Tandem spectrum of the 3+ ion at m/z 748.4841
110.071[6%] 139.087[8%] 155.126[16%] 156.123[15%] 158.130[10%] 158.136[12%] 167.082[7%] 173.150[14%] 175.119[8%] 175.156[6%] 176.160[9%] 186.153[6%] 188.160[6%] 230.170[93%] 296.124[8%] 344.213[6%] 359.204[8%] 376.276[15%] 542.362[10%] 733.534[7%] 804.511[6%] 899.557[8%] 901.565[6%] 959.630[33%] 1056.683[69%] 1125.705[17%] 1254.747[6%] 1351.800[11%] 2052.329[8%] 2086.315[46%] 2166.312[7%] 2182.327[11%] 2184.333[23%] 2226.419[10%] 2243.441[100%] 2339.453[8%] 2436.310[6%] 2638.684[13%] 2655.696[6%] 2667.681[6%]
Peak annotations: intact tag (230.170), b1 (344.213), y1 (376.276), precursor (2243.441)
Peptide: [+229.1629]-NAGAVIGK[+229.1629]GGK[+229.1629]NIK[+229.1629]
Estimated confidence: weak, 60%
Measured neutral mass: 2242.430 Da

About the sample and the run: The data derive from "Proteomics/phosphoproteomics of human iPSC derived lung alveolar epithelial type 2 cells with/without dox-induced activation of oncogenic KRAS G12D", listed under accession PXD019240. Derived from Homo sapiens. Recorded for this sample: strain: iPSC line with NKX2-1 GFP and SFTPC tdTomato reporters; material: iPSC-derived alveolar epithelial type 2 cells; genotype: doxycycline-inducible KRAS G12D in AAVS1; extract: phosphopeptide enrichment; tmt mix: doxycycline vs vehicle. The enzyme used for digestion was trypsin. These spectra were measured on Q Exactive HF-X. These are deconvoluted peaks, so an ion of higher charge, the precursor included, can appear at its 1+ m/z.